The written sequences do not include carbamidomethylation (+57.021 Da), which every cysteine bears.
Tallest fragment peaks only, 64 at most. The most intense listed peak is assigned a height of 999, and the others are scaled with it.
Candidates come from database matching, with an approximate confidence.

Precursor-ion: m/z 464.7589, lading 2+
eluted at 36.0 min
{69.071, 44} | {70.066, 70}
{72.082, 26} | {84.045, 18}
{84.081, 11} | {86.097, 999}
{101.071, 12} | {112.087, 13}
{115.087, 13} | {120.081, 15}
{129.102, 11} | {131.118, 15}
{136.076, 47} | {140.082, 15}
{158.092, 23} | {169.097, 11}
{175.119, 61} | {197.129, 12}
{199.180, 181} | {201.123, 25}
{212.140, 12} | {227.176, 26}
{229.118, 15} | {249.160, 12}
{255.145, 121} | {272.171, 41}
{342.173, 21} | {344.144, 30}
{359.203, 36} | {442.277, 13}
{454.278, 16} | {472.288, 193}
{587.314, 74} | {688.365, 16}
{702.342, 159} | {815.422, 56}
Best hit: ILDDLSPR [0.99]
Chemical formula: C40H69N11O14; Bonds covered: 7 of 7; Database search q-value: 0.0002; From protein: Inter-alpha-trypsin inhibitor heavy chain H4 (ITIH4, Q14624); Residues: 300-307; Protein's organism: Homo sapiens; Precursor neutral mass: 927.503 Da; Order not shown by the fragments: none
Marked peaks: [(86.10, "imm(L/I)"), (472.29, "y4"), (199.18, "a2"), (702.34, "y6"), (255.15, "y2-NH3"), (587.31, "y5"), (70.07, "imm(P)"), (175.12, "y1"), (815.42, "y7"), (272.17, "y2"), (359.20, "y3"), (344.14, "LDD internal"), (227.18, "b2"), (201.12, "LS internal"), (158.09, "y1-NH3"), (342.17, "y3-NH3"), (454.28, "y4-H2O"), (229.12, "LD internal"), (112.09, "imm(R-NH3)")]

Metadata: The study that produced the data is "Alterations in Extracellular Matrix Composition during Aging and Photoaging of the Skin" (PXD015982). Species of origin: Homo sapiens. The study examines how intrinsic aging and photoaging change the proteomic composition of the human dermal extracellular matrix. Skin from six donors in two groups (likely young and aged) was sampled at the hip, the inner arm (sun-protected) and the forearm (sun-exposed). Each sample was split into sequential cellular, soluble ECM and insoluble ECM fractions, which were analysed separately. enzyme=trypsin. Source instrument: LTQ Orbitrap Velos.